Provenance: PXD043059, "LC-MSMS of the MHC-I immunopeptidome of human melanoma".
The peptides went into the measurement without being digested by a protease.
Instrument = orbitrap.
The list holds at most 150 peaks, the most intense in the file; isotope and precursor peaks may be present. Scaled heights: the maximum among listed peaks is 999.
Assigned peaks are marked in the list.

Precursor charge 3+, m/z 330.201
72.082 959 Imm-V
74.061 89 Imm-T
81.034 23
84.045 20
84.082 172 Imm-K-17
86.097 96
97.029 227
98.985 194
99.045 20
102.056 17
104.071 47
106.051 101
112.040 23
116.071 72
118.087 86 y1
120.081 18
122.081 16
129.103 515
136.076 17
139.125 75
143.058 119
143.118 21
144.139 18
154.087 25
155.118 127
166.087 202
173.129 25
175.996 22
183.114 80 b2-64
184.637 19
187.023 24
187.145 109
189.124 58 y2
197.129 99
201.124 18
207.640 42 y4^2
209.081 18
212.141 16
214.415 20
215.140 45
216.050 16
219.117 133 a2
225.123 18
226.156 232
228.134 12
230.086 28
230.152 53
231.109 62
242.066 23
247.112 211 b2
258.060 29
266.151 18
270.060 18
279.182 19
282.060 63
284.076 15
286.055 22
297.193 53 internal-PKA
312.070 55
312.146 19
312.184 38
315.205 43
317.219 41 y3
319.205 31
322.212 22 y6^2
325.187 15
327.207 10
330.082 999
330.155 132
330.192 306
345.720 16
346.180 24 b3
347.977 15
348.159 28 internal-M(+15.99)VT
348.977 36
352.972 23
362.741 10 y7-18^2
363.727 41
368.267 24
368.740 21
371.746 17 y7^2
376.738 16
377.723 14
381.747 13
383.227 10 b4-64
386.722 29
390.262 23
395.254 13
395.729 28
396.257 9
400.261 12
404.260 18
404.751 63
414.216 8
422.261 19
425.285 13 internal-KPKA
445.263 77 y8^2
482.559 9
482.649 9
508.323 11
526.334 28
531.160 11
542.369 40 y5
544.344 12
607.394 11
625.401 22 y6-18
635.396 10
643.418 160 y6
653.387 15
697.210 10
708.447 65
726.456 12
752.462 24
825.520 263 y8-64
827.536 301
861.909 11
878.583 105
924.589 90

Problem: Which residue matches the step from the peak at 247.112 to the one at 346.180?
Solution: With a residue mass of 99.068, valine (V) matches the gap of 99.068.

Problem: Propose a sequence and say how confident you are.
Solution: VM(+15.99)VTKPKAV
Confidence: 99%

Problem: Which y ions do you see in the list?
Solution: y1, y2, y3, y4, y5, y6, y7 and y8.

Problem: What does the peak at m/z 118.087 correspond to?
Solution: m/z 118.087 is identified as y1, representing the last residue (V), charge 1+.

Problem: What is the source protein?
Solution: UV excision repair protein RAD23 homolog B (RAD23B, P54727), residues 72 to 80.